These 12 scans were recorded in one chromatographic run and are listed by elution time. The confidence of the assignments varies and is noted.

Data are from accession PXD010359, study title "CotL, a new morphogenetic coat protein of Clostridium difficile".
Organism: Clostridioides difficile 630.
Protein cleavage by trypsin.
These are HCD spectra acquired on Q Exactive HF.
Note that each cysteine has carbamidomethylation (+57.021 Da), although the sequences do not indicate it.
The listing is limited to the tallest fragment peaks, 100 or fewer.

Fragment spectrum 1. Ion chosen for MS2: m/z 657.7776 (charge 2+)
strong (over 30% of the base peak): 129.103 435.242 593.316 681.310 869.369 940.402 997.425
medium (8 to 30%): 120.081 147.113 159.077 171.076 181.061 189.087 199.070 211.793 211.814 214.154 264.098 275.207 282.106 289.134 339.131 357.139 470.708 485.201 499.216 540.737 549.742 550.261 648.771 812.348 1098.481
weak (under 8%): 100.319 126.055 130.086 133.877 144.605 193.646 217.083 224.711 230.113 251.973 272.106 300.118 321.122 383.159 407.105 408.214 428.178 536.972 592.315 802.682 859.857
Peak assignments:
* 147.113 = y1
* 275.207 = y2
* 435.242 = y3
* 550.261 = y4
* 681.310 = y5
* 812.348 = y6
* 869.369 = y7
* 940.402 = y8
* 470.708 = y8^2
* 997.425 = y9
* 499.216 = y9^2
* 1098.481 = y10
* 549.742 = y10^2
* 217.083 = b2
* 129.103 = y1-H2O
* 130.086 = y1-NH3
* 540.737 = y10-H2O^2
* 199.070 = b2-H2O
* 300.118 = b3-H2O
* 357.139 = b4-H2O
* 428.178 = b5-H2O
* 485.201 = b6-H2O
* 189.087 = a2
* 648.771 = parent-H2O^2
* 159.077 = int. TG
* 230.113 = int. TGA
* 289.134 = int. CK
* 407.105 = int. MDC
Sequence: ESTGAGMMDCKK - firm, 99%

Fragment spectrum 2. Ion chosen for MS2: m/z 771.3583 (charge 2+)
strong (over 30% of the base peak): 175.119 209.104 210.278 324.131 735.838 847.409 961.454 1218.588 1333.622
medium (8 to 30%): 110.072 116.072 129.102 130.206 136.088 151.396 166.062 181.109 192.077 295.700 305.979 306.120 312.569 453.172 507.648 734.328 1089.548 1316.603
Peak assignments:
* 175.119 = y1
* 734.328 = y6
* 847.409 = y7
* 961.454 = y8
* 1089.548 = y9
* 1218.588 = y10
* 1333.622 = y11
* 735.838 = y12^2
* 209.104 = b2
* 324.131 = b3
* 453.172 = b4
* 1316.603 = y11-NH3
* 306.120 = b3-H2O
* 181.109 = a2
* 110.072 = imm H
Sequence: AHDEKNICNIGDR - firm, 99%

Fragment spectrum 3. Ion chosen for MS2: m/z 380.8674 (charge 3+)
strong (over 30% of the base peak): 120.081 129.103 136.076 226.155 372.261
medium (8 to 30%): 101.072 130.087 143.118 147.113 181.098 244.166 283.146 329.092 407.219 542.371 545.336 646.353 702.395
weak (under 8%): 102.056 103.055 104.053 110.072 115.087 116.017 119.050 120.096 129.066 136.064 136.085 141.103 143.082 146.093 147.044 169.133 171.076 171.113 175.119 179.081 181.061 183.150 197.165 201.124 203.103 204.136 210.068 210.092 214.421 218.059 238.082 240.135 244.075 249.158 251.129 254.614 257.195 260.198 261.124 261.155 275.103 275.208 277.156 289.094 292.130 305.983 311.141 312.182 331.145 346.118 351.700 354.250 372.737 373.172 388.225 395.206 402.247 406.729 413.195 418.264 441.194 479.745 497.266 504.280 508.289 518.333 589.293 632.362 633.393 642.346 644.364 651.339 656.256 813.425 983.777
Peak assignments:
* 147.113 = y1
* 275.208 = y2
* 372.261 = y3
* 542.371 = y5
* 702.395 = y6
* 351.700 = y6^2
* 497.266 = y8^2
* 311.141 = b2
* 656.256 = b5
* 129.103 = y1-H2O
* 130.087 = y1-NH3
* 354.250 = y3-H2O
* 813.425 = y7-NH3
* 407.219 = y7-NH3^2
* 283.146 = a2
* 143.118 = int. GL-CO
* 171.113 = int. GL
* 218.059 = int. CG
* 226.155 = int. PK
* 292.130 = int. YQ
* 331.145 = int. CGL
* 346.118 = int. QCG
* 101.072 = imm Q
* 120.081 = imm F
* 136.076 = imm Y
Sequence: FYQCGLPKK - firm, 99%

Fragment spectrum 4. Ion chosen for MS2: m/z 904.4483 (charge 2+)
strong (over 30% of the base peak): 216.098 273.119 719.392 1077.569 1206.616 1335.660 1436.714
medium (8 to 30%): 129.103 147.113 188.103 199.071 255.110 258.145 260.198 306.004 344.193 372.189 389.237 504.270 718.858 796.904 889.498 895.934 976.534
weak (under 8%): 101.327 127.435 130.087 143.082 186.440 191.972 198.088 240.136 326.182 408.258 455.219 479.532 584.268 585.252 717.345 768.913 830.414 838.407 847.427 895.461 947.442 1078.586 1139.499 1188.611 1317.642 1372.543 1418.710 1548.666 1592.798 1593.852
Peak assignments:
* 147.113 = y1
* 260.198 = y2
* 389.237 = y3
* 504.270 = y4
* 719.392 = y6
* 889.498 = y8
* 976.534 = y9
* 1077.569 = y10
* 1206.616 = y11
* 1335.660 = y12
* 1436.714 = y13
* 718.858 = y13^2
* 1592.798 = y15
* 796.904 = y15^2
* 847.427 = y16^2
* 216.098 = b2
* 273.119 = b3
* 372.189 = b4
* 129.103 = y1-H2O
* 130.087 = y1-NH3
* 1188.611 = y11-H2O
* 1317.642 = y12-H2O
* 1418.710 = y13-H2O
* 198.088 = b2-H2O
* 199.071 = b2-NH3
* 255.110 = b3-H2O
* 455.219 = b5-H2O
* 584.268 = b6-H2O
* 585.252 = b6-NH3
* 188.103 = a2
* 344.193 = a4
* 895.934 = parent-NH3^2
* 240.136 = int. TGV-H2O
* 258.145 = int. TGV
Sequence: NTGVTEETSGISKDEIK - firm, 99%

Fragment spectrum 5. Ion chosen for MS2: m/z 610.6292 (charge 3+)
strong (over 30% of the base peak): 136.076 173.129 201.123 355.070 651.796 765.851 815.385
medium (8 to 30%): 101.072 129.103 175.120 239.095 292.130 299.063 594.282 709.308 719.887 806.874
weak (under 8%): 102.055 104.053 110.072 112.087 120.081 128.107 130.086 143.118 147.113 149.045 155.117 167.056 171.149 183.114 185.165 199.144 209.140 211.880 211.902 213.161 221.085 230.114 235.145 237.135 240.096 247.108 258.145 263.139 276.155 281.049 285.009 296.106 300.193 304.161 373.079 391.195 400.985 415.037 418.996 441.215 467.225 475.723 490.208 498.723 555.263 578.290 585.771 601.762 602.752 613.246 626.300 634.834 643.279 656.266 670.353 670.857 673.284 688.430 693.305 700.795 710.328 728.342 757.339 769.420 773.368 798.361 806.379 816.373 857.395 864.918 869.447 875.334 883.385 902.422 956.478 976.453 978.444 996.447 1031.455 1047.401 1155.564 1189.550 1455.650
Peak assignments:
* 175.120 = y1
* 304.161 = y2
* 555.263 = y4
* 626.300 = y5
* 773.368 = y6
* 1031.455 = y8
* 594.282 = y9^2
* 651.796 = y10^2
* 709.308 = y11^2
* 765.851 = y12^2
* 815.385 = y13^2
* 864.918 = y14^2
* 201.123 = b2
* 300.193 = b3
* 585.771 = y9-NH3^2
* 643.279 = y10-NH3^2
* 700.795 = y11-NH3^2
* 757.339 = y12-NH3^2
* 806.379 = y13-H2O^2
* 806.874 = y13-NH3^2
* 183.114 = b2-H2O
* 173.129 = a2
* 171.149 = int. VV-CO
* 185.165 = int. VI-CO
* 199.144 = int. VV
* 213.161 = int. VI
* 102.055 = imm E
* 110.072 = imm H
* 112.087 = imm R-NH3
* 120.081 = imm F
Sequence: TVVIDDREEFANHER - firm, 99%
Likely interfering peptide: GAYVVAIAQSHNKDVEK, charge 3, m/z 610.32; its peaks: y1 147.113, y2 276.155, b3 292.130, b4 391.195, y7 869.447, y8 956.478

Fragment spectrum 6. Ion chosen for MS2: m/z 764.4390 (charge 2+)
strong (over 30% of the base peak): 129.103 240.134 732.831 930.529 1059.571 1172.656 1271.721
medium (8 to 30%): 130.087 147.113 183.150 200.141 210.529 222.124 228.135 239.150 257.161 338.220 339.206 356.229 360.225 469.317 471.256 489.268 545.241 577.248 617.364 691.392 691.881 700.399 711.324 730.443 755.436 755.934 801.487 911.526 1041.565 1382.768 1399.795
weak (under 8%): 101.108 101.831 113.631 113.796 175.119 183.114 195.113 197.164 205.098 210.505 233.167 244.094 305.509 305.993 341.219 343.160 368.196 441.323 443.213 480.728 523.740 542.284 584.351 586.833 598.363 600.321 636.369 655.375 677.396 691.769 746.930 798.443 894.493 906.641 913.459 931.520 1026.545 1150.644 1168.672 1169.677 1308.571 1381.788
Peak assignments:
* 147.113 = y1
* 360.225 = y4
* 489.268 = y5
* 617.364 = y6
* 730.443 = y7
* 801.487 = y8
* 930.529 = y9
* 1059.571 = y10
* 1172.656 = y11
* 586.833 = y11^2
* 1271.721 = y12
* 636.369 = y12^2
* 1399.795 = y13
* 700.399 = y13^2
* 257.161 = b2
* 356.229 = b3
* 469.317 = b4
* 598.363 = b5
* 798.443 = b7
* 911.526 = b8
* 1168.672 = b10
* 1381.788 = b13
* 691.392 = b13^2
* 129.103 = y1-H2O
* 130.087 = y1-NH3
* 471.256 = y5-H2O
* 1041.565 = y10-H2O
* 1382.768 = y13-NH3
* 691.881 = y13-NH3^2
* 239.150 = b2-H2O
* 240.134 = b2-NH3
* 338.220 = b3-H2O
* 339.206 = b3-NH3
* 894.493 = b8-NH3
* 1150.644 = b10-H2O
* 101.108 = a1
* 441.323 = a4
* 755.436 = parent-H2O^2
* 755.934 = parent-NH3^2
* 200.141 = int. QV-CO
* 228.135 = int. QV
* 244.094 = int. EGG
* 341.219 = int. QVI
* 443.213 = int. IEEA
* 1169.677 = b10 13C
Sequence: KQVIEEALKEGGVK - firm, 99%

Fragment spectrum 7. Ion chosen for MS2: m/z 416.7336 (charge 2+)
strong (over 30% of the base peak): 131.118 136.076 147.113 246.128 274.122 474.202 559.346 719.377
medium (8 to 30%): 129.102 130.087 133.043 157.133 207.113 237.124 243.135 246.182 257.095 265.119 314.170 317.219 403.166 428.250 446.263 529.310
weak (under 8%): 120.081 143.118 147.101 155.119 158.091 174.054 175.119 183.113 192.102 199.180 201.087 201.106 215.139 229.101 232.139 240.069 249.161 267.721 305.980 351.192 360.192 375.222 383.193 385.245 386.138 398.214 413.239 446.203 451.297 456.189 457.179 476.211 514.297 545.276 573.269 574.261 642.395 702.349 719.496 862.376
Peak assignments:
* 147.113 = y1
* 246.182 = y2
* 317.219 = y3
* 446.263 = y4
* 559.346 = y5
* 719.377 = y6
* 360.192 = y6^2
* 274.122 = b2
* 129.102 = y1-H2O
* 130.087 = y1-NH3
* 428.250 = y4-H2O
* 702.349 = y6-NH3
* 246.128 = a2
* 201.087 = int. EA
* 215.139 = int. LE-CO
* 243.135 = int. LE
* 314.170 = int. LEA
* 403.166 = int. CLE
* 413.239 = int. LEAV
* 474.202 = int. CLEA
* 133.043 = imm C(cam)
Sequence: ICLEAVK - tentative, 45%; or ICIEAVK - tentative, 45%

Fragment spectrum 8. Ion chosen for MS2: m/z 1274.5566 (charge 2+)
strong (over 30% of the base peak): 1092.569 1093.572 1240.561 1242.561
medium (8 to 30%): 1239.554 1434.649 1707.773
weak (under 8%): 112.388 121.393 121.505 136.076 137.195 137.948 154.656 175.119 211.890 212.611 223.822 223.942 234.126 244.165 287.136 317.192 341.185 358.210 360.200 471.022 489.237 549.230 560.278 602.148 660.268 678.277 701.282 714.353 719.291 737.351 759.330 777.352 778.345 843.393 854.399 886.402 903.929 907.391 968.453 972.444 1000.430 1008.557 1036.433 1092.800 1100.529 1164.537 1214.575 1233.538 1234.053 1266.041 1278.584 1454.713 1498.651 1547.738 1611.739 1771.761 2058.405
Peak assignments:
* 175.119 = y1
* 360.200 = y3
* 489.237 = y4
* 560.278 = y5
* 778.345 = y7
* 907.391 = y8
* 1036.433 = y9
* 1164.537 = y10
* 1278.584 = y11
* 1498.651 = y13
* 1611.739 = y14
* 1771.761 = y15
* 886.402 = y15^2
* 1000.430 = y17^2
* 287.136 = b3
* 549.230 = b5
* 678.277 = b6
* 777.352 = b7
* 714.353 = y7-CH4SO
* 843.393 = y8-CH4SO
* 972.444 = y9-CH4SO
* 1100.529 = y10-CH4SO
* 1214.575 = y11-CH4SO
* 1547.738 = y14-CH4SO
* 1707.773 = y15-CH4SO
* 968.453 = y17-CH4SO^2
* 660.268 = b6-H2O
* 759.330 = b7-H2O
* 1242.561 = parent-CH4SO^2
* 1266.041 = parent-NH3^2
* 136.076 = imm Y
Sequence: ATNFDEVCLGYNKEEAM[Oxidation]AEANR - firm, 99%

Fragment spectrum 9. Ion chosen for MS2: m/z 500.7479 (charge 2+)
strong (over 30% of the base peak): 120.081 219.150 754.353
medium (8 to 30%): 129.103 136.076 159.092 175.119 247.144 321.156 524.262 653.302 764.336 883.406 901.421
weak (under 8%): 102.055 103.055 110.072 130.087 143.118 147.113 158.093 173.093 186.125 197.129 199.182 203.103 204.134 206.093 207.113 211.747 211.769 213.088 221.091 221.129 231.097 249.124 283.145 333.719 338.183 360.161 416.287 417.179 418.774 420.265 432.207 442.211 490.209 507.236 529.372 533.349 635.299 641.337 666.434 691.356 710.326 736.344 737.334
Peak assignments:
* 175.119 = y1
* 338.183 = y2
* 524.262 = y3
* 653.302 = y4
* 754.353 = y5
* 901.421 = y6
* 247.144 = b2
* 158.093 = y1-NH3
* 321.156 = y2-NH3
* 507.236 = y3-NH3
* 635.299 = y4-H2O
* 736.344 = y5-H2O
* 883.406 = y6-H2O
* 442.211 = y6-H2O^2
* 219.150 = a2
* 203.103 = int. TE-CO
* 213.088 = int. TE-H2O
* 221.129 = int. FT-CO
* 231.097 = int. TE
* 249.124 = int. FT
* 417.179 = int. TEW
* 102.055 = imm E
* 120.081 = imm F
* 136.076 = imm Y
* 159.092 = imm W
Sequence: VFTEWYR - firm, 99%

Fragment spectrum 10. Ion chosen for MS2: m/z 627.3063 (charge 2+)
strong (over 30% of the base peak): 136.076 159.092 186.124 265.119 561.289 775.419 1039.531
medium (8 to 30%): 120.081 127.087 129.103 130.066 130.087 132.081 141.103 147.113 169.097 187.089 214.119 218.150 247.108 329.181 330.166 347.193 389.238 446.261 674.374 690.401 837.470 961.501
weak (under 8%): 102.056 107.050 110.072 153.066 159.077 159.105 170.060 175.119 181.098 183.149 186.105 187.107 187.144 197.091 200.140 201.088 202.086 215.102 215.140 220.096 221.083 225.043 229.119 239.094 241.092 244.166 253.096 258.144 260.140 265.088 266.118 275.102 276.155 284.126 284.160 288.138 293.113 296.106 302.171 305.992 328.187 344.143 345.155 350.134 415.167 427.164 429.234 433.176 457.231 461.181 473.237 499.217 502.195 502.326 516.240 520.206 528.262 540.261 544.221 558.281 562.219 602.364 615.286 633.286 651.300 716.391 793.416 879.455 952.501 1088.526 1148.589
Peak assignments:
* 147.113 = y1
* 218.150 = y2
* 347.193 = y3
* 446.261 = y4
* 561.289 = y5
* 674.374 = y6
* 775.419 = y7
* 961.501 = y8
* 293.113 = b2
* 129.103 = y1-H2O
* 130.087 = y1-NH3
* 200.140 = y2-H2O
* 329.181 = y3-H2O
* 330.166 = y3-NH3
* 429.234 = y4-NH3
* 275.102 = b2-H2O
* 461.181 = b3-H2O
* 102.056 = a1
* 265.119 = a2
* 187.107 = int. DV-CO
* 187.144 = int. TI-CO
* 201.088 = int. EA
* 215.102 = int. DV
* 215.140 = int. TI
* 229.119 = int. ID
* 328.187 = int. IDV
* 344.143 = int. DVE
* 457.231 = int. IDVE
* 136.076 = imm Y
* 159.092 = imm W
Sequence: EYWTIDVEAK - firm, 99%
Likely interfering peptide: NVSDFSTLIEK, charge 2, m/z 626.82; its peaks: b2 214.119, y2 276.155, y3 389.238, y4 502.326, y6 690.401, y7 837.470, y8 952.501, y9 1039.531

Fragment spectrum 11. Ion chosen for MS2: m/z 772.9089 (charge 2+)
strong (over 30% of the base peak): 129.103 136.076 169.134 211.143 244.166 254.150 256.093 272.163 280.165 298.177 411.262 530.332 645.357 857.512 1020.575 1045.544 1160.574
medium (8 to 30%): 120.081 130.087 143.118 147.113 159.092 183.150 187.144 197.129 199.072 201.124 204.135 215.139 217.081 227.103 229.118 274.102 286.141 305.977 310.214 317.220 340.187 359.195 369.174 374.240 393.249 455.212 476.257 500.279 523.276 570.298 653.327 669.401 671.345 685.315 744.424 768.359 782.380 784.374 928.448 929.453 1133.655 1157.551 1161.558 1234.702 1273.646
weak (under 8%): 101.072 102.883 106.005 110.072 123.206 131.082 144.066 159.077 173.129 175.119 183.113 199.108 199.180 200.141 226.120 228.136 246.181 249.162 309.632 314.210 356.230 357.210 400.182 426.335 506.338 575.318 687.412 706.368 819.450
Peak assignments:
* 147.113 = y1
* 244.166 = y2
* 476.257 = y4
* 575.318 = y5
* 706.368 = y6
* 819.450 = y7
* 1045.544 = y9
* 523.276 = y9^2
* 1160.574 = y10
* 1273.646 = y11
* 159.077 = b2
* 272.163 = b3
* 500.279 = b5
* 129.103 = y1-H2O
* 130.087 = y1-NH3
* 254.150 = b3-H2O
* 131.082 = a2
* 314.210 = int. SII
* 340.187 = int. PEL
* 455.212 = int. IDPE
* 570.298 = int. PELMV
* 671.345 = int. PELMVT
Sequence: ASIIDPELMVTMPK - firm, 99%

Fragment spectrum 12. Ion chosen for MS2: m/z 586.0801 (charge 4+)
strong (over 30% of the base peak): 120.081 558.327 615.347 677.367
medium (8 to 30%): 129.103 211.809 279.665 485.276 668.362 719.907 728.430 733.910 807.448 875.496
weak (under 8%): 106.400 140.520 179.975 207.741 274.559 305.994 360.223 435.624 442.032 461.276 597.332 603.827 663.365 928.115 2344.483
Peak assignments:
* 360.223 = y4
* 461.276 = y5
* 558.327 = y6
* 279.665 = y6^2
* 615.347 = y7
* 728.430 = y8
* 875.496 = y9
* 485.276 = b5
* 603.827 = b12^2
* 677.367 = b13^2
* 733.910 = b14^2
* 807.448 = b15^2
* 129.103 = y1-H2O
* 597.332 = y7-H2O
* 668.362 = b13-H2O^2
* 120.081 = imm F
Sequence: AGLKDPNRPIGSFLFLGPTGVGK - good, 90%